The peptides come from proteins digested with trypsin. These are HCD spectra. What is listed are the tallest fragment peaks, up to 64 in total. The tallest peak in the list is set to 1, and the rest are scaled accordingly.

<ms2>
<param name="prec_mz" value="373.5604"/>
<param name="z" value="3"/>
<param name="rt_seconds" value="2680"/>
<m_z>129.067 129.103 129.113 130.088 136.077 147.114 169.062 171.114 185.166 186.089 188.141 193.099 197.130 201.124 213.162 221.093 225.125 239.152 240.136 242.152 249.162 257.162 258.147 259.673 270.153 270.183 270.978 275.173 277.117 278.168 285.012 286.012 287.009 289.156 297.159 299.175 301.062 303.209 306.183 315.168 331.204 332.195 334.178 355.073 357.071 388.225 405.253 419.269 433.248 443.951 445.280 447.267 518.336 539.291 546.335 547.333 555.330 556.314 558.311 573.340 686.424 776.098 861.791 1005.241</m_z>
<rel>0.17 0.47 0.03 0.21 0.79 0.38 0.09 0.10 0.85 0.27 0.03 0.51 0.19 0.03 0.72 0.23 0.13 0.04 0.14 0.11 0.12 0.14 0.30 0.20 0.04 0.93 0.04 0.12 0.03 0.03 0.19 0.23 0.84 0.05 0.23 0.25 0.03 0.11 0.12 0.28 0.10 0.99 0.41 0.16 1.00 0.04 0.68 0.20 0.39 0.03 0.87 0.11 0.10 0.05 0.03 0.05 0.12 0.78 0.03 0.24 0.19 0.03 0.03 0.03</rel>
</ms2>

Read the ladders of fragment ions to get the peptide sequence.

The neutral mass calculated from the precursor m/z 373.5604 and charge 3+ is 1117.659 Da.

y ladder from the C-terminus, baseline water + proton = 19.018:
y1 147.114: +128.096 = K
y2 275.173: +128.059 = Q
y3 332.195: +57.022 = G
y4 445.280: +113.085 = L/I
y5 573.340: +128.060 = Q
y6 686.424: +113.084 = L/I
The last y ion falls 432.24 short of MH+, which corresponds to an unread stretch

From the N-terminus, the b series, with one proton (1.007) as its origin:
b2 213.162: +212.155 = possibly L/I + V (order not shown)
b3 270.183: +57.021 = G
b4 433.248: +163.065 = Y
b5 546.335: +113.087 = L/I

Putting the steps together: [212.155 Da]GYLQLGQK. This is not a full sequence. L = Leu or Ile.

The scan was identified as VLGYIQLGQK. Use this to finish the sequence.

- VL: calculated 212.152, observed 212.155
Whole peptide: calculated 1117.650 Da, measured 1117.659.

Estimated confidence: 0.99
Peak identities: 147.114 y(1); 275.173 y(2); 332.195 y(3); 445.280 y(4); 573.340 y(5); 686.424 y(6); 213.162 b(2); 270.183 b(3); 433.248 b(4); 546.335 b(5); 129.103 y(1)-H2O; 130.088 y(1)-NH3; 257.162 y(2)-H2O; 258.147 y(2)-NH3; 315.168 y(3)-NH3; 556.314 y(5)-NH3; 185.166 a(2); 405.253 a(4); 518.336 a(5); 171.114 int(LG); 186.089 int(GQ); 193.099 int(GY-CO); 221.093 int(GY); 242.152 int(IQ); 299.175 int(QLG); 334.178 int(LGY); 447.267 int(LGYI); 136.077 immonium Y